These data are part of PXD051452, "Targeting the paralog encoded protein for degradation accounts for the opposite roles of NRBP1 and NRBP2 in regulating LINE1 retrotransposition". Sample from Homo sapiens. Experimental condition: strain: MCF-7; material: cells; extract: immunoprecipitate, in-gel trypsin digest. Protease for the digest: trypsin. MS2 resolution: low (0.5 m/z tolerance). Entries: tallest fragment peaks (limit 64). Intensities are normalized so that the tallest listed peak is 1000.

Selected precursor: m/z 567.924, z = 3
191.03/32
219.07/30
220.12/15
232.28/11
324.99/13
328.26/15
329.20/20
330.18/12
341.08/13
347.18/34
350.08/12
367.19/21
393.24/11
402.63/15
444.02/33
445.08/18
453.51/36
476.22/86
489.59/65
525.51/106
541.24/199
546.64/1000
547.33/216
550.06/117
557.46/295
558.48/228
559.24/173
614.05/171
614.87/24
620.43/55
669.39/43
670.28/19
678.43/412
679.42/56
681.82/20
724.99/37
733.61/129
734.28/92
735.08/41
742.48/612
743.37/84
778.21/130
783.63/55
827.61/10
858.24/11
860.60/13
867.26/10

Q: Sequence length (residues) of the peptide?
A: A total of 13 residues.

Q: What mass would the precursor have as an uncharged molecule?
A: Mass (neutral) 1700.750 Da, computed as (m/z − 1.00728) × 3.

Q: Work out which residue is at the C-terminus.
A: Arginine [R].

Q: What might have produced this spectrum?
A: M(+15.99)AQELYM(+15.99)EQKNER
Est. probability: 99%

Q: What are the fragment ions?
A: 546.64 y4+; 557.46 y8++; 614.05 y9++; 678.43 y10++; 742.48 y11++; 778.21 y12++; 219.07 b2+; 347.18 b3+; 476.22 b4+; 669.39 y10-H2O++; 733.61 y11-H2O++; 329.20 b3-H2O+; 191.03 a2+; 734.28 b6-H2O+ or y11-NH3++

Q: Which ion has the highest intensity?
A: You are looking at y4+ at m/z 546.64, which corresponds to the last 4 residues (KNER), charge 1+.

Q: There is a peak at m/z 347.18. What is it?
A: The identity of the m/z 347.18 peak is b3+: the first 3 residues (MAQ), charge 1+.

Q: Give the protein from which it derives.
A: Eukaryotic translation initiation factor 3 subunit B (EIF3B, P55884), residues 763 to 775.

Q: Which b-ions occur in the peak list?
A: b2, b3 and b4.